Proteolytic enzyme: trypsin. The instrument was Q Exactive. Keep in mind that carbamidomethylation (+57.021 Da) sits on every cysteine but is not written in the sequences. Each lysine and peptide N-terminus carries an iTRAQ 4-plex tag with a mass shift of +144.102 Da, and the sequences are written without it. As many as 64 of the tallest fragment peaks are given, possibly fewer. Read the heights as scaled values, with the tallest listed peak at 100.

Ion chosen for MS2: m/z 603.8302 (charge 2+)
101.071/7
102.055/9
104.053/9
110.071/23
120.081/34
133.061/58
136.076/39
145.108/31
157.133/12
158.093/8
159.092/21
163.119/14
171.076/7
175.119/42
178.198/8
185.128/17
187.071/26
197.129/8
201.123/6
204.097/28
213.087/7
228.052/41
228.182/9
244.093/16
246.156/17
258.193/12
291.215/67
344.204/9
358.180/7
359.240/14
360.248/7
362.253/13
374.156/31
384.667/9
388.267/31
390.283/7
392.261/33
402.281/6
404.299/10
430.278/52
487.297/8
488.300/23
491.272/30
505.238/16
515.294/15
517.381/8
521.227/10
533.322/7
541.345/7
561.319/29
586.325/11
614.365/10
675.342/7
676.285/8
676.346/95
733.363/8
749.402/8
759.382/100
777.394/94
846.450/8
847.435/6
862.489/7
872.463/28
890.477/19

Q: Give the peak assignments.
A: {"y1": 133.061, "y2": 204.097, "b1": 246.156, "b2": 359.240, "b3": 430.278, "b4": 561.319, "b5": 676.346, "b6": 777.394, "b7": 890.477, "y2-NH3": 187.071, "b6-H2O": 759.382, "b7-H2O": 872.463, "a3": 402.281, "a4": 533.322, "a6": 749.402, "int(LA-CO)": 157.133, "int(LA)": 185.128, "imm(M)": 104.053, "cleaved tag": 145.108}

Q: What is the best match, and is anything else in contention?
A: TLAMDTILAN (confidence 99%)

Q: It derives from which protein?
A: Glucosamine-6-phosphate deaminase 1 (Gnpda1, O88958), residues 161 to 170 (other genes whose proteins hold it: 1).